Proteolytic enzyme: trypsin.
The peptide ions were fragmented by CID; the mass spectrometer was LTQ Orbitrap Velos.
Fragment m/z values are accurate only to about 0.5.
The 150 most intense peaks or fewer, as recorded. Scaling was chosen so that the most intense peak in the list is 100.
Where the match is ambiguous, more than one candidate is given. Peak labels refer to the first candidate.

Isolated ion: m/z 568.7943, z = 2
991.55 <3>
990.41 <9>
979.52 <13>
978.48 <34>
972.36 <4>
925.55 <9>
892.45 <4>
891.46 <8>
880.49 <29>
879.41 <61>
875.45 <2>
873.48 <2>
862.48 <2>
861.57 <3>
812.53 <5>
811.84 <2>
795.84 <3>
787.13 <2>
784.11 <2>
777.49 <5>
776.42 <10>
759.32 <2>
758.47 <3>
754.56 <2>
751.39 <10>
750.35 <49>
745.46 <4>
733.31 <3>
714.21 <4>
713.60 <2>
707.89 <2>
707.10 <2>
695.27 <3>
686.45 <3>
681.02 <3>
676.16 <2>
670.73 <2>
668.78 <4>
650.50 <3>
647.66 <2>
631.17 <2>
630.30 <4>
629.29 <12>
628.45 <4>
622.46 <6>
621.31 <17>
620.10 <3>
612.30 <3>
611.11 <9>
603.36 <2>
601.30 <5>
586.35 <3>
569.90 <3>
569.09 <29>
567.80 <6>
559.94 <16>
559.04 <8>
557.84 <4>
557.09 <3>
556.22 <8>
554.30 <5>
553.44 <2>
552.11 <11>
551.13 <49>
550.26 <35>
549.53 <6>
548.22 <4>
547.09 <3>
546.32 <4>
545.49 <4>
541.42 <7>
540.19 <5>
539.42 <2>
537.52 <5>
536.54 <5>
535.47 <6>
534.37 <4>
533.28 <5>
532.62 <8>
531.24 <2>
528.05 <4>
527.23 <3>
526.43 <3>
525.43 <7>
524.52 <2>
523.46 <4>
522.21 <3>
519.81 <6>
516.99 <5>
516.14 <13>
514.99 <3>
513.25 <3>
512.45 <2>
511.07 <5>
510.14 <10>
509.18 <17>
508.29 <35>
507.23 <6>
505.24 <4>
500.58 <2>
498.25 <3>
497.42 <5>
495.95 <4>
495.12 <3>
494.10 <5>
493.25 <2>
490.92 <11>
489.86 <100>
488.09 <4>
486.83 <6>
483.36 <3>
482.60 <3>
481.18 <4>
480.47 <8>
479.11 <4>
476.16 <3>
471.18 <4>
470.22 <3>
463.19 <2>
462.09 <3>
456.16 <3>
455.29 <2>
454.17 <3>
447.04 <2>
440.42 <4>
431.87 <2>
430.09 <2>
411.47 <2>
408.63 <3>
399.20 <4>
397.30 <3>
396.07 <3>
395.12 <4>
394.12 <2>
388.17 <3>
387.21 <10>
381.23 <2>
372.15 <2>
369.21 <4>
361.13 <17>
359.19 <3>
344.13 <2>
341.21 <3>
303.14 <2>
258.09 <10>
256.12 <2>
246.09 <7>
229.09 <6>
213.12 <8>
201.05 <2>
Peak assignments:
y2 +VK 246.09
y3 +D 361.13
y4 +F 508.29
y5 +I 621.31
y6 +E 750.35
y7 +E 879.41
y8 +V 978.48
y8(2+) 489.86
b3 +SAV 258.09
b4 +E 387.21
b5 +E 516.14
b6 +I 629.29
b7 +F 776.42
b8 +D 891.46
b9 +V 990.41
y5-H2O 603.36
a4 359.19
precursor-H2O(2+) 559.94
b4 iso1 388.17
b5 iso1 516.99
y5 iso1 622.46
b6 iso1 630.30
y6 iso1 751.39
b7 iso1 777.49
y7 iso1 880.49
b8 iso1 892.45
y8 iso1 979.52
b9 iso1 991.55
Potential peptides:
1. SAVEEIFDVK [very strong, 99%]
Modified residues: none; Calculated monoisotopic mass: 1135.5761 Da; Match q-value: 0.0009; Measured neutral mass: 1135.574 Da; Residues whose order the peaks leave open: S1-A2